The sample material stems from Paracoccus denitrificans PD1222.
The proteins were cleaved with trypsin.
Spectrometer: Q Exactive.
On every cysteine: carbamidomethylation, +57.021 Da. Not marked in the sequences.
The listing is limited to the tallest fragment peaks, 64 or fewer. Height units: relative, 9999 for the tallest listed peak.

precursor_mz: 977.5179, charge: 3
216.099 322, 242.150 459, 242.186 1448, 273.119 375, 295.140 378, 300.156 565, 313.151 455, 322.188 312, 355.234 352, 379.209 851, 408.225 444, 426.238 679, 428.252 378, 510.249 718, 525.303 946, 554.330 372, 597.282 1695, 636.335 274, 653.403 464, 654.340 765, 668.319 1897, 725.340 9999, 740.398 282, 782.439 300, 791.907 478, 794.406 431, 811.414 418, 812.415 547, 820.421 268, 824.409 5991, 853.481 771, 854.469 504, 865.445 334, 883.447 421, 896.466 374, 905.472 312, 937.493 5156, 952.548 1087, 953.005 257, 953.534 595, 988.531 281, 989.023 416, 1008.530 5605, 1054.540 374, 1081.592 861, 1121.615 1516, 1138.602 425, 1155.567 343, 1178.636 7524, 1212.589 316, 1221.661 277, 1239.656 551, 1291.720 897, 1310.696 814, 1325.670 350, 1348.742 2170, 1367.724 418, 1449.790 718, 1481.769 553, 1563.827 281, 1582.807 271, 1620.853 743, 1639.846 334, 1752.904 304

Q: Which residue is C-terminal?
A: Residue: arginine (R).

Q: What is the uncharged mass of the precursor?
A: It is 2929.532 Da, since (m/z − 1.00728) × 3 gives that value.

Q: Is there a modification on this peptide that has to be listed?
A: No, none to report.

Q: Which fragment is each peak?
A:
y7	725.340
y12	1178.636
y8	824.409
y10	1008.530
y9	937.493
y14	1348.742
y6	668.319
y5	597.282
y11	1121.615
int. LK	242.186
b10	952.548
b5	525.303
y13	1291.720
b11	1081.592
y3	379.209
b14	1310.696
b9	853.481
y17	1620.853
y15	1449.790
y4	510.249
int. PGGTI	426.238
b3	300.156
b16	1481.769
b13	1239.656
b17(2+)	791.907
int. GLA	242.150
int. PGGT	313.151
b12	1138.602
b18-H2O(2+)	811.414
b15	1367.724
b22-NH3(2+)	989.023
b4	428.252
int. GNT	273.119
b20-H2O(2+)	896.466
int. IGLA	355.234
int. NT	216.099
y2	322.188
b20(2+)	905.472
b19	1752.904
b8	740.398
y16	1563.827
b22-H2O(2+)	988.531
b17	1582.807
b18(2+)	820.421
b21-H2O(2+)	953.005

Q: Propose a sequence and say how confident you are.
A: GELKPGGTIVEGTAGNTGIGLALVGASMGFR, probability 0.99

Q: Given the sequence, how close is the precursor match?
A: From the calculated m/z, 977.5183, an error of -0.4 ppm follows.

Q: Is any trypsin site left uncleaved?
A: It has none.